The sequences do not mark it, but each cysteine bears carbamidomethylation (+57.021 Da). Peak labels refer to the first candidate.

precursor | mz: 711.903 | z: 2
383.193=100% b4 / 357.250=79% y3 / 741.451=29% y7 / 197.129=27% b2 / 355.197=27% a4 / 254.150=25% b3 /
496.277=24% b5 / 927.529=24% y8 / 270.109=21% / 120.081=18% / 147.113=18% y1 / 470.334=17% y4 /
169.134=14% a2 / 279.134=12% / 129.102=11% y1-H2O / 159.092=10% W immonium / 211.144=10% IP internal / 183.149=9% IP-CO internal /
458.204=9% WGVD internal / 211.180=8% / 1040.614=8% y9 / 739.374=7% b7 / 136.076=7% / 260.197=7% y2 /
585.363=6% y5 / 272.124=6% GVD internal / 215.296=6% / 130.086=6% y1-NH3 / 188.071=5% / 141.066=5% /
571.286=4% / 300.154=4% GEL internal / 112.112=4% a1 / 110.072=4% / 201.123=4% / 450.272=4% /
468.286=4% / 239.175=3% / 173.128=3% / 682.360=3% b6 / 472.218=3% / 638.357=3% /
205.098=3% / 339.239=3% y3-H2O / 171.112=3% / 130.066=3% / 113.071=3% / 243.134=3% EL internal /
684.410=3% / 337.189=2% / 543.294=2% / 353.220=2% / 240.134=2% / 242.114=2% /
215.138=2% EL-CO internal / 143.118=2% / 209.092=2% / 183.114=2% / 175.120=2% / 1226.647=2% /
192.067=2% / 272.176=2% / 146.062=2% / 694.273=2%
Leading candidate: (+26)-LGGELWGVDIPLK, probability 0.90
Mods: an acetaldehyde adduct on the N-terminus | Monoisotopic mass: 1421.7919 Da | Share of listed intensity explained: 75% | Cleavages seen: 11 of 12 | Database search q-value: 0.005 | Protein match: Piwi-like protein 2 (Piwil2, Q8CDG1) | Protein positions: 723-735 | Order not shown by the fragments: L1-G2

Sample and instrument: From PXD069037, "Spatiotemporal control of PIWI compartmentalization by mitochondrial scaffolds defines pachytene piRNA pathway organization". The sample under study is from Mus musculus. The sample: material: testis; genotype: wild type; time: adult; extract: immunoprecipitate. For digestion, trypsin was used. Acquisition was done on Q Exactive. Multiply charged fragments may be listed at their singly charged m/z, since the data were charge-deconvoluted.